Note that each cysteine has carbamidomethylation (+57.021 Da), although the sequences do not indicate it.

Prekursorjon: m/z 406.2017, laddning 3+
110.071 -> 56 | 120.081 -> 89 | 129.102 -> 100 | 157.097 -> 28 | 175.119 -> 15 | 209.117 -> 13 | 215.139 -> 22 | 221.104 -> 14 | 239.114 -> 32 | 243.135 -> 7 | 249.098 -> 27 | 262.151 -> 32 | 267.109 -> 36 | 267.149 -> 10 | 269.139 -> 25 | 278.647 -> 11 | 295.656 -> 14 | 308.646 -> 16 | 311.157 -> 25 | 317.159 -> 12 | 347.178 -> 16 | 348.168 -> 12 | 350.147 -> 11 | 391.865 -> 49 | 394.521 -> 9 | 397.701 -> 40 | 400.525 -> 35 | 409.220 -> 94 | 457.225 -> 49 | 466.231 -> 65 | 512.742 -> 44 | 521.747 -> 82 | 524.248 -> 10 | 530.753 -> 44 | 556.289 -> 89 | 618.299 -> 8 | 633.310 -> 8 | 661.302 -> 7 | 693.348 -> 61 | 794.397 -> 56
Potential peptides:
#1 (+43.01)-LEHTHFFSR	confident, 99%
Modifications: carbamylation on the N-terminus
Monoisotopic mass: 1215.5785 Da
Explained intensity: 82%
Organism: Homo sapiens
Neutral mass: 1215.583 Da
Ions assigned: {"110.071": "Imm-H", "120.081": "Imm-F", "129.102": "a1", "157.097": "b1", "175.119": "y1", "221.104": "HT-H2O internal", "239.114": "HT internal", "249.098": "EH-H2O internal", "262.151": "y2", "267.109": "EH internal", "278.647": "y4(2+)", "311.157": "y7(3+)", "347.178": "y5(2+)", "397.701": "y6(2+)", "400.525": "prec-NH3(3+)", "409.220": "y3", "457.225": "y7-H2O(2+)", "466.231": "y7(2+)", "521.747": "b8(2+)", "524.248": "b4", "530.753": "y8(2+)", "556.289": "y4", "633.310": "a5", "661.302": "b5", "693.348": "y5", "794.397": "y6"}

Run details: The sample analysed here came from Homo sapiens. Cleaved with trypsin. Fragmentation method: HCD.